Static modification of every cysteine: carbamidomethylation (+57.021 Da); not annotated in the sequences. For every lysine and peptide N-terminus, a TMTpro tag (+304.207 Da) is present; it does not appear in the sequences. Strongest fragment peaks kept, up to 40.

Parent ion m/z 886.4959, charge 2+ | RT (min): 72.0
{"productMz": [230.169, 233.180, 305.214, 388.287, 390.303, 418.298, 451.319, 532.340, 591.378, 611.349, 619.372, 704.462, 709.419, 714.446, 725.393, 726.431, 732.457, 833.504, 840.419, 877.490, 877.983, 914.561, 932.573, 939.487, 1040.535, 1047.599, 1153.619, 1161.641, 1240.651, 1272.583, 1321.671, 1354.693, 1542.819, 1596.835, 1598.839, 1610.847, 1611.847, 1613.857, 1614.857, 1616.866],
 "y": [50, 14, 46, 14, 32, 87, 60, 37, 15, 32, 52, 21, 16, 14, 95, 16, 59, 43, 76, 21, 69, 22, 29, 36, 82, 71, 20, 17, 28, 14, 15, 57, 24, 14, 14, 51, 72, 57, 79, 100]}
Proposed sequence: INSITVDNCK
Confidence: very strong
Also possible: -
Modifications: only the fixed ones
Theoretical neutral mass: 1770.9795 Da
Mass error: -1.3 ppm
Explained intensity: 68%
Backbone bonds with an ion: 9 of 9
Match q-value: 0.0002
From protein: Adenylyl cyclase-associated protein 1 (CAP1, Q01518)
Observed mass: 1770.977 Da
Order not fixed by the main ion series: none
Peak identities: intact tag (305.214); a1 (390.303); b1 (418.298); y1 (451.319); b2 (532.340); a3 (591.378); y2 (611.349); b3 (619.372); a4 (704.462); b4-H2O (714.446); y3 (725.393); b4 (732.457); b5 (833.504); y4 (840.419); p-H2O(2+) (877.490); p-NH3(2+) (877.983); b6-H2O (914.561); b6 (932.573); y5 (939.487); y6 (1040.535); b7 (1047.599); y7 (1153.619); b8 (1161.641); y8 (1240.651); b9 (1321.671); y9 (1354.693)

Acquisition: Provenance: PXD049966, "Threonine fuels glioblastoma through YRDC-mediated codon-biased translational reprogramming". This sample is of Homo sapiens origin. The enzyme used for digestion was trypsin. Note that the data were acquired on Orbitrap Fusion Lumos with HCD fragmentation.